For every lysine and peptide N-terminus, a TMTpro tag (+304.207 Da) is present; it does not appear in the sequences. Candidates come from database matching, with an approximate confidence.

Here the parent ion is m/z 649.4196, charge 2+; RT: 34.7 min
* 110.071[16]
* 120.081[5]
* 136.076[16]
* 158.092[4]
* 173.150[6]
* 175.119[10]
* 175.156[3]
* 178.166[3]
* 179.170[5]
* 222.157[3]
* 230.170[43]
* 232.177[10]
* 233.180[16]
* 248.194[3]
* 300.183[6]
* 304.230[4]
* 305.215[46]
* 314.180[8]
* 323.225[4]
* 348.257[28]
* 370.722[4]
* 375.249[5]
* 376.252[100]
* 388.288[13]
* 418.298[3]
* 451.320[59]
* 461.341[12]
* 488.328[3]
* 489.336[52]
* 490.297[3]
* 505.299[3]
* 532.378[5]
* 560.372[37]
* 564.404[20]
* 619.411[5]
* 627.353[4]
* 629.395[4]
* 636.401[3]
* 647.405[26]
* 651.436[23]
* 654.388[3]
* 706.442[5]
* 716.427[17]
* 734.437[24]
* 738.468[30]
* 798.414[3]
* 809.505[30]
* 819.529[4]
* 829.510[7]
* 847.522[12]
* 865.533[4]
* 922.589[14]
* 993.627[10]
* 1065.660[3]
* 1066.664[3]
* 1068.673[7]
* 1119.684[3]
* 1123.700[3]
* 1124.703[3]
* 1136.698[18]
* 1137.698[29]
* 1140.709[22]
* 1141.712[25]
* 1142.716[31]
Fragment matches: 376.252 (b1); 451.320 (y1); 489.336 (b2); 305.215 (whole tag); 560.372 (b3); 809.505 (y5); 738.468 (y4); 348.257 (a1); 647.405 (b4); 734.437 (b5); 651.436 (y3); 564.404 (y2); 716.427 (b5-18); 922.589 (y6); 847.522 (b6); 461.341 (a2); 829.510 (b6-18); 706.442 (a5); 532.378 (a3); 619.411 (a4); 819.529 (a6); 629.395 (b4-18)
Best match: AIASSLK
How sure: 99%
Chemical formula: C46[13C]14H106N10[15N]4O16
Calculated mass: 1296.8262 Da
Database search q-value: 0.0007
Protein: ATP synthase peripheral stalk subunit d, mitochondrial (ATP5PD, O75947)
Location: 26-32
Residues whose order the peaks leave open: none

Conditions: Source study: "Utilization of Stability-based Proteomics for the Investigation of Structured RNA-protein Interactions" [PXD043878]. Organism: Homo sapiens. The protein sample was treated with trypsin for digestion. The fragmentation method was HCD, and the measurements were made on Orbitrap Exploris 480.